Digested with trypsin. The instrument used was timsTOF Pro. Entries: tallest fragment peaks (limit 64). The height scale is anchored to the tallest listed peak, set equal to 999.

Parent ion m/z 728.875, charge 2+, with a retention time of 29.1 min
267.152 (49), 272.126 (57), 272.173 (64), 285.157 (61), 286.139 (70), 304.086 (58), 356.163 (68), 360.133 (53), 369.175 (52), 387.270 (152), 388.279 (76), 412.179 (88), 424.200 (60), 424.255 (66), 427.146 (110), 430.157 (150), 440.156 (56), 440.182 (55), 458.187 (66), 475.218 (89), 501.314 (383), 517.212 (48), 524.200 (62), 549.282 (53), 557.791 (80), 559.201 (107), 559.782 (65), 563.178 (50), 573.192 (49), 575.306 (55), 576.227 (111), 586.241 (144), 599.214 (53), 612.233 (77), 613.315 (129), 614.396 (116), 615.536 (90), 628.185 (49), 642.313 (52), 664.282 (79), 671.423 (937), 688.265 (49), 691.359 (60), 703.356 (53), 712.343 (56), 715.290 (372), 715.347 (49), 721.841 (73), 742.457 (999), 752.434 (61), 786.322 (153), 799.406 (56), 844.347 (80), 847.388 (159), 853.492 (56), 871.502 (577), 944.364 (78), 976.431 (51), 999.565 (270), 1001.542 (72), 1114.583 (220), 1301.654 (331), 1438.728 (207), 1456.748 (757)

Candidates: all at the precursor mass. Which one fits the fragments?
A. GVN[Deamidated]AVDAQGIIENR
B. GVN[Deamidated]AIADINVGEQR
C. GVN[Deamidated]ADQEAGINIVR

C, which is GVN[Deamidated]ADQEAGINIVR.

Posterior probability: 0.95
Fragment annotation: 742.457: y7, 671.423: y6, 871.502: y8, 501.314: y4, 715.290: b7, 999.565: y9, 1114.583: y10, 786.322: b8, 387.270: y3, 430.157: int. N[Deamidated]ADQ, 586.241: b6, 614.396: y5, 557.791: y10(2+), 286.139: int. VN[Deamidated]A, 458.187: b5, 285.157: int. GIN, 691.359: y13-H2O(2+), 272.126: b3, 853.492: y8-H2O, 440.182: b5-H2O, 549.282: y10-NH3(2+), 642.313: y12-NH3(2+)